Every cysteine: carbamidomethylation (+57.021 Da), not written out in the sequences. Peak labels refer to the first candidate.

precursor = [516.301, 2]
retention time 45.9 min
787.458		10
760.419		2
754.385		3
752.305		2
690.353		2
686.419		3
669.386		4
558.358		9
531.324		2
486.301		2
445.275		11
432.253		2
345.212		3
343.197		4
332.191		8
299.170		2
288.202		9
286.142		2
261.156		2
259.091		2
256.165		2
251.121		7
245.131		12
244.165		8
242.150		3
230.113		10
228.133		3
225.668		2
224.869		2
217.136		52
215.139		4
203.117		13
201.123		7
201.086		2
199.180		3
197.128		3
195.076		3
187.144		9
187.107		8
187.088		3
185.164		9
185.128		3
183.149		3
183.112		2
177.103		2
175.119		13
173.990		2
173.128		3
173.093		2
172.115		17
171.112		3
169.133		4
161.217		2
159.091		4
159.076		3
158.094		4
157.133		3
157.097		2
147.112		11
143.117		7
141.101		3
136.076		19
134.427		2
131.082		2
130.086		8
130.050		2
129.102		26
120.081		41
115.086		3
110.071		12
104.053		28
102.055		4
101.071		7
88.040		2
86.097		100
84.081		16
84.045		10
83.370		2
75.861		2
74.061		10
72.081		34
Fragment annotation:
- y1, 147.112
- y3, 332.191
- y4, 445.275
- y5, 558.358
- y6, 686.419
- y7, 787.458
- b2, 245.131
- y1-H2O, 129.102
- y1-NH3, 130.086
- y2-NH3, 201.123
- y6-NH3, 669.386
- a2, 217.136
- internal INA, 299.170
- internal LTQ, 343.197
- imm. T, 74.061
- imm. Q-NH3, 84.045
- imm. K-NH3, 84.081
- imm. L/I, 86.097
- imm. Q, 101.071
- imm. M, 104.053
Potential peptides:
1. MLTQIINAK	99%
Monoisotopic mass: 1030.5845 Da
Bonds covered: 6 of 8
Measured neutral mass: 1030.587 Da
Order not shown by the fragments: M1-L2, N7-A8

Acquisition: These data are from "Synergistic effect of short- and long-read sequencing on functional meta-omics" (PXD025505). Conditions of this sample: organism: human gut metagenome; material: feces; clinical group: healthy; extract: protein fraction from sequential DNA/RNA/protein extraction, in-gel tryptic digest. Protein digestion was performed with trypsin. The mass spectrometer was Q Exactive HF.